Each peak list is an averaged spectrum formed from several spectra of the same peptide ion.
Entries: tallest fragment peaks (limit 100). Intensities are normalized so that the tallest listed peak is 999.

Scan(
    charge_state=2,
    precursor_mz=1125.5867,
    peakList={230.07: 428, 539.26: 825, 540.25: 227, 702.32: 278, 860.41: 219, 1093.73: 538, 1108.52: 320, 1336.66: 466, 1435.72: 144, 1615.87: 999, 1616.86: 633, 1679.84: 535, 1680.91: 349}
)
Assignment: MIPTKPM[+15.9949]VVETFSAYPPLGR, probability 80%; else M[+15.9949]IPTKPMVVETFSAYPPLGR, probability 5%
The site of the modification is ambiguous.
What each peak is (best match):
y5: 539.26
y6: 702.32
y8: 860.41
y10: 1108.52
y12: 1336.66
y13: 1435.72
y15: 1679.84
y5 isotope: 540.25
y15 isotope: 1680.91

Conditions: The biological material was derived from Zea mays. Acquired with HCD fragmentation. Fragment tolerance: 0.5 m/z.